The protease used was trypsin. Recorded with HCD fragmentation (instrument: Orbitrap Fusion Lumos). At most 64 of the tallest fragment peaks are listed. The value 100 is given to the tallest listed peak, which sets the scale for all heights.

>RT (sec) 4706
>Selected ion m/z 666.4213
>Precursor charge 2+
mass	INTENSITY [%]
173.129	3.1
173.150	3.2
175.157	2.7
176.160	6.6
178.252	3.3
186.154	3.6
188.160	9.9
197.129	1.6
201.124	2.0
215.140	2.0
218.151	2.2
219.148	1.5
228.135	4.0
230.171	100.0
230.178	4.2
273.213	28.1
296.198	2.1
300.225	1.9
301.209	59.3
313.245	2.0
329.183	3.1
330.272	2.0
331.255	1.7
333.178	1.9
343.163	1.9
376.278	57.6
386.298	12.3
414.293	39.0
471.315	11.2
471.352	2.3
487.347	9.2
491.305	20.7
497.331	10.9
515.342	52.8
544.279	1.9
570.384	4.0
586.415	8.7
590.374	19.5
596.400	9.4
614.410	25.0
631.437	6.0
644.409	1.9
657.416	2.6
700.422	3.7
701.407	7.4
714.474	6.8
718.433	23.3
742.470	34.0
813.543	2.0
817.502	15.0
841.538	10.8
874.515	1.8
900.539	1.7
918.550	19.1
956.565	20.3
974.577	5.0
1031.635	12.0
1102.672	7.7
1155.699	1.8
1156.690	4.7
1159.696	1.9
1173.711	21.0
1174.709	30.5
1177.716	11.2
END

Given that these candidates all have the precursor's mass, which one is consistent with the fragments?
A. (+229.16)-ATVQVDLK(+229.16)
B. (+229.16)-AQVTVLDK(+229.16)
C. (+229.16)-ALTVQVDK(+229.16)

Selected: C, (+229.16)-ALTVQVDK(+229.16). Ion types: b and y; matched: 4 for A, 6 for B and 14 for C.

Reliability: high
Assigned peaks: 173.129: int(TV-CO), 197.129: int(LT-H2O), 201.124: int(TV), 215.140: int(LT), 228.135: int(VQ), 230.171: whole tag, 273.213: a1, 301.209: b1, 329.183: int(TVQ), 343.163: int(QVD), 376.278: y1, 386.298: a2, 414.293: b2, 487.347: a3, 491.305: y2, 497.331: b3-H2O, 515.342: b3, 586.415: a4, 590.374: y3, 596.400: b4-H2O, 614.410: b4, 657.416: precursor-H2O²⁺, 700.422: y4-H2O, 701.407: y4-NH3, 714.474: a5, 718.433: y4, 742.470: b5, 813.543: a6, 817.502: y5, 841.538: b6, 900.539: y6-H2O, 918.550: y6, 956.565: b7, 1031.635: y7